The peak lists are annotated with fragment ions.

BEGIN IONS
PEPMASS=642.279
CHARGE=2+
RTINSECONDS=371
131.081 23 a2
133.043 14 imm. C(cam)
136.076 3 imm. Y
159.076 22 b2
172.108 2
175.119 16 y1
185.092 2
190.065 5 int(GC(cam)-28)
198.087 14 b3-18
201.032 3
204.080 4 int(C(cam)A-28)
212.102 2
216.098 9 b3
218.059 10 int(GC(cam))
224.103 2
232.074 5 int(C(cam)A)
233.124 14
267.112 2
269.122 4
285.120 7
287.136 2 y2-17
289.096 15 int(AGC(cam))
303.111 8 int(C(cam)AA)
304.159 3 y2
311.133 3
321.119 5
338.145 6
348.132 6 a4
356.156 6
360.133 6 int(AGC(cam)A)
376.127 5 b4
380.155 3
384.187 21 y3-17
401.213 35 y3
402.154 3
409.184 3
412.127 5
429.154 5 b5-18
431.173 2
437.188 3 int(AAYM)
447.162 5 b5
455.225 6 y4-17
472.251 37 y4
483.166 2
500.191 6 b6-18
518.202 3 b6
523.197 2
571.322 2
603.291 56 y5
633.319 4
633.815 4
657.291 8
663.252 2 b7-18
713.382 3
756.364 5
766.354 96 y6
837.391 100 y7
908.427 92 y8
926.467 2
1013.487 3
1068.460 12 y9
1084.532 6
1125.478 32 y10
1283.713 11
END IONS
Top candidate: SAGC(cam)AAYMAPER (prob. 99%)
PTMs: carbamidomethylation on C4 | Formula: C52H82N16O18S2 | Calculated mass: 1282.5434 Da | Matched intensity: 85% | Bonds covered: 10 of 11 | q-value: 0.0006 | Neutral mass: 1282.543 Da

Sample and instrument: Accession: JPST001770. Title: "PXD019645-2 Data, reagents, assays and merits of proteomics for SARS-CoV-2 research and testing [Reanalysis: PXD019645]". Proteins were proteolysed with trypsin. Instrument for these spectra: Orbitrap Fusion Lumos.